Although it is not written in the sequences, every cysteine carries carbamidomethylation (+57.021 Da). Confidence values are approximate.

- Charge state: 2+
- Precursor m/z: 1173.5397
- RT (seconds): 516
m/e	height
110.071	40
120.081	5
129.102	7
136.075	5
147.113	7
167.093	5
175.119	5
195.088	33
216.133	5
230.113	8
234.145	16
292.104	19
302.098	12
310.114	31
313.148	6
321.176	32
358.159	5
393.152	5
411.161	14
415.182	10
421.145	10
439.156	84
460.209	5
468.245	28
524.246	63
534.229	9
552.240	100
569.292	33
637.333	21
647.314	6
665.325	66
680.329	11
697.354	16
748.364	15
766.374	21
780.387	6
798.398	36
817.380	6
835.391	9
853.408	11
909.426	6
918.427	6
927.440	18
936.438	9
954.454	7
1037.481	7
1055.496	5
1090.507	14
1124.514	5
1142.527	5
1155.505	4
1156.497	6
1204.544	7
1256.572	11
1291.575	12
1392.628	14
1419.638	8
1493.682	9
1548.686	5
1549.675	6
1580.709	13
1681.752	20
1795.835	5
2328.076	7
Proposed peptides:
* HGDEIITSTTSNYETQTFSSK (prob. 0.99)
Modifications: none; Molecular formula: C99H152N26O40; Matched intensity: 94%; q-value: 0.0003; Order taken from the database: H1-G2
Fragment assignments: 110.071 immonium H | 120.081 immonium F | 129.102 y1-H2O | 136.075 immonium Y | 147.113 y1 | 167.093 a2 | 195.088 b2 | 216.133 y2-H2O | 230.113 internal-TQ | 234.145 y2 | 292.104 b3-H2O | 302.098 internal-GDE | 310.114 b3 | 321.176 y3 | 358.159 internal-DEI | 411.161 a4 | 415.182 internal-GDEI | 421.145 b4-H2O | 439.156 b4 | 468.245 y4 | 524.246 a5 | 534.229 b5-H2O | 552.240 b5 | 569.292 y5 | 637.333 a6 | 647.314 b6-H2O | 665.325 b6 | 680.329 y6-NH3 | 697.354 y6 | 748.364 b7-H2O | 766.374 b7 | 780.387 y7-H2O | 798.398 y7 | 835.391 b8-H2O | 853.408 b8 | 909.426 y8-H2O | 927.440 y8 | 936.438 b9-H2O | 954.454 b9 | 1037.481 b10-H2O | 1055.496 b10 | 1090.507 y9 | 1124.514 b11-H2O | 1142.527 b11 | 1204.544 y10 | 1256.572 b12 | 1291.575 y11 | 1392.628 y12 | 1419.638 b13 | 1493.682 y13 | 1548.686 b14 | 1580.709 y14 | 1681.752 y15

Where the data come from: Proteolysis was carried out with trypsin. Spectra from Orbitrap Fusion Lumos.